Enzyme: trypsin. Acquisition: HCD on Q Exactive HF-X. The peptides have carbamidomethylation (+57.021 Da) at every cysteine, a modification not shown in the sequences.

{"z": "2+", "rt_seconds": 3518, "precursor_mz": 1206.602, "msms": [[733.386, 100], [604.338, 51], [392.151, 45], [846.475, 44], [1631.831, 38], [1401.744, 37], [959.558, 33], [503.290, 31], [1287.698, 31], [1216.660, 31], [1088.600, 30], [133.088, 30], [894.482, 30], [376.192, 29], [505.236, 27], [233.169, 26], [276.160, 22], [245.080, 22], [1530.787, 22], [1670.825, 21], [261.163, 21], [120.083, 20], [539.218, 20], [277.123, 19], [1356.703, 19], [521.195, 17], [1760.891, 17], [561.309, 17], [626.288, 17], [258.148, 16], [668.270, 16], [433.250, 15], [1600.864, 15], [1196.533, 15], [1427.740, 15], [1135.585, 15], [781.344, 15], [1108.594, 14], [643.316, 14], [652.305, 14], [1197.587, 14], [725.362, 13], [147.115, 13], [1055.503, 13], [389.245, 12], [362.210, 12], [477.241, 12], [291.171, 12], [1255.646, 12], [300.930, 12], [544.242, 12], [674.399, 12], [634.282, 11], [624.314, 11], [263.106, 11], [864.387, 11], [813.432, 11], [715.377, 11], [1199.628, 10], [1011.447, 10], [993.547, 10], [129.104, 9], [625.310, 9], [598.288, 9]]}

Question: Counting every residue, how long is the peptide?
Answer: Residue count: 20.

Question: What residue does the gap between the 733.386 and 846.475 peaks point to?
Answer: Observed 113.089, residue mass 113.084, matched to leucine or isoleucine (L/I).

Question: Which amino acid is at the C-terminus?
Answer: K, that is, lysine.

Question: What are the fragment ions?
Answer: 120.083 (imm F), 129.104 (y1-H2O), 147.115 (y1), 233.169 (a2), 245.080 (int(DE)), 258.148 (y2-H2O), 261.163 (b2), 263.106 (int(FD)), 276.160 (y2), 277.123 (int(EF)), 376.192 (b3), 389.245 (y3), 392.151 (int(FDE)), 477.241 (a4), 503.290 (y4), 505.236 (b4), 521.195 (int(DEFE)), 539.218 (int(FDEF)), 604.338 (y5), 624.314 (a5), 652.305 (b5), 715.377 (y6-H2O), 733.386 (y6), 846.475 (y7), 864.387 (b7-H2O), 959.558 (y8), 1011.447 (b8), 1088.600 (y9), 1196.533 (b10), 1197.587 (parent-H2O²⁺), 1199.628 (y10-NH3), 1216.660 (y10), 1287.698 (y11), 1401.744 (y12), 1530.787 (y13), 1631.831 (y14), 1760.891 (y15)

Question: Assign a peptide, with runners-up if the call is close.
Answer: IFDEFETENAQELIETNIEK
Confidence: good

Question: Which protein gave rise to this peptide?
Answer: DUF262 domain-containing protein (CNY62_09885, A0A291KHV5, Brochothrix thermosphacta), residues 76 to 95.

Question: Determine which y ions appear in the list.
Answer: y1, y2, y3, y4, y5, y6, y7, y8, y9, y10, y11, y12, y13, y14 and y15.

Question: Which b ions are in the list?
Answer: b2, b3, b4, b5, b8 and b10.

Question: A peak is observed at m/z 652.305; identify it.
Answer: The signal at m/z 652.305 is annotated b5: the first 5 residues (IFDEF), charge 1+.